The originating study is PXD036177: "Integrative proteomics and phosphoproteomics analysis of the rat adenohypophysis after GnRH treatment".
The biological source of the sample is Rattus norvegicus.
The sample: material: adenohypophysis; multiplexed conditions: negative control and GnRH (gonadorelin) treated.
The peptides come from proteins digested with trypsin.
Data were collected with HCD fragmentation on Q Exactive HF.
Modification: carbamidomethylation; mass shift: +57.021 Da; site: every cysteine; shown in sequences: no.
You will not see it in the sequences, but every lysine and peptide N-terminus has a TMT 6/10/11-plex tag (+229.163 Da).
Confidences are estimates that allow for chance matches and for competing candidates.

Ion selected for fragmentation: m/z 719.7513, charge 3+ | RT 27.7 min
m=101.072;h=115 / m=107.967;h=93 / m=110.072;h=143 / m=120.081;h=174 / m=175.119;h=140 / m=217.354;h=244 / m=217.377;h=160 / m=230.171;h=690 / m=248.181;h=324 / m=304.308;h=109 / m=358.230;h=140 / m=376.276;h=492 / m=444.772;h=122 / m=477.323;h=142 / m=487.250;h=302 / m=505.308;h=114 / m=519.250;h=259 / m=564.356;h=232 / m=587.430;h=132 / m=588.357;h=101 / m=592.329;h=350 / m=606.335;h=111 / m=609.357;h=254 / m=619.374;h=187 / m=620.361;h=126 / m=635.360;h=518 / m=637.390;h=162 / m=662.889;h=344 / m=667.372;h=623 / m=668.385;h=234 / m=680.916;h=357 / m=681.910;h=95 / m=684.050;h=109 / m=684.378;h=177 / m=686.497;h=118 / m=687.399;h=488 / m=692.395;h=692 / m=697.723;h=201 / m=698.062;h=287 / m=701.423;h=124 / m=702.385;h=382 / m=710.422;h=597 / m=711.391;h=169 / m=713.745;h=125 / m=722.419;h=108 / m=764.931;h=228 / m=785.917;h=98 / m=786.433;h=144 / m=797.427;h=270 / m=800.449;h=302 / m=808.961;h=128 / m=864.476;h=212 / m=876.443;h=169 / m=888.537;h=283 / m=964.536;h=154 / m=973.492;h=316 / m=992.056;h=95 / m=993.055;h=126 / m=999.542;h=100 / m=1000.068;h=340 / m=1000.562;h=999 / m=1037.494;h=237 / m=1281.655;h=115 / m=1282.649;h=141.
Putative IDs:
#1 KWDKDEYEK (high)
Chemical formula: C88[13C]16H161N17[15N]4O27
Calculated monoisotopic mass: 2156.2289 Da
Error: +1.5 ppm
Bond coverage: 5 of 8
Protein's organism: Rattus norvegicus
Observed mass: 2156.232 Da
Residues the ladder does not order: W2-D3, K4-D5, Y7-E8
Explained peaks: 230.171 tag ion, 635.360 y6++, 376.276 y1, 680.916 b5++, 888.537 b3, 797.427 y4, 668.385 y3, 587.430 b1, 713.745 precursor-H2O+++, 444.772 b3++, 785.917 y8++